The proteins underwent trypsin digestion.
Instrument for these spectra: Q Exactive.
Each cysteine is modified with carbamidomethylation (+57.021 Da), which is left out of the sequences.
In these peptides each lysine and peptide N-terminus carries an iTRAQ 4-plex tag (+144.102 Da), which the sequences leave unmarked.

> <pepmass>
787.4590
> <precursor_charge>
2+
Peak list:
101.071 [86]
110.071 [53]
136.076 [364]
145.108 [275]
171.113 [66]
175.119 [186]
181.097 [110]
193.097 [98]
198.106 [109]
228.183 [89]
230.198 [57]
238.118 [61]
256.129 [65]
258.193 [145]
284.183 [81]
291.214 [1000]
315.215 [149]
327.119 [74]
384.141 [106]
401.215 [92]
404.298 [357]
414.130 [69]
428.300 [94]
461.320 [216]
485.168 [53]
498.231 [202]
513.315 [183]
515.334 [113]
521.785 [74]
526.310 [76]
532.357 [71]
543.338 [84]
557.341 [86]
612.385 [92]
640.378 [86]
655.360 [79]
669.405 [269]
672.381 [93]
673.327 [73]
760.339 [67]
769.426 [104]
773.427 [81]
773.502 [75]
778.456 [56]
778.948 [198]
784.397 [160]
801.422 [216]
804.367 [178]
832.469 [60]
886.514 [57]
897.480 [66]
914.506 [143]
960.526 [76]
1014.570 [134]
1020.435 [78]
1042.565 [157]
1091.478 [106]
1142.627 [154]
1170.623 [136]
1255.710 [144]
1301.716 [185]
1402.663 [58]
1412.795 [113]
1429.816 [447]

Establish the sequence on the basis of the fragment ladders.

Charge 2+ and m/z 787.4590 put the neutral mass of the precursor at 1572.903 Da.

y-ion series, C-terminus onward, starting at 19.018 (water plus a proton):
y1 291.214: +272.196 = K(+144.10)
y2 404.298: +113.084 = L/I
y3 532.357: +128.059 = Q
y5 773.502: +241.145 = possibly L/I + Q
Step from the last y ion to MH+: 800.41 = a gap (residues unknown)

For the b series, read from the N-terminus and start from a proton (1.007):
b ion 543.338: +542.331 = a gap (residues unknown)
b ion 672.381: +129.043 = E
b ion 801.422: +129.041 = E
b ion 914.506: +113.084 = L/I
b ion 1042.565: +128.059 = Q
b ion 1170.623: +128.058 = Q
Between the last b ion and the whole peptide (MH+ - H2O): 385.28 = possibly K(+144.10) + L/I

So far the sequence reads {542.331}EELQQLK, with masses in place of the unread parts. Any L could be I.

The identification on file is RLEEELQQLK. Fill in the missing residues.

(+144.10)-RLE accounts for the 542.331 gap (calc. 542.330).
Whole peptide: calculated 1572.908 Da, measured 1572.903.

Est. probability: 99%
Identified fragments: 101.07 (Q immonium), 145.11 (cleaved tag), 291.21 (y1), 401.22 (b5^2), 404.30 (y2), 521.79 (b7^2), 526.31 (b3-17), 532.36 (y3), 543.34 (b3), 672.38 (b4), 773.43 (a5), 773.50 (y5), 778.46 (prec-18^2), 778.95 (prec-17^2), 784.40 (b5-17), 801.42 (b5), 886.51 (a6), 897.48 (b6-17), 914.51 (b6), 1014.57 (a7), 1042.57 (b7), 1142.63 (y8-18), 1170.62 (b8), 1255.71 (y9-18)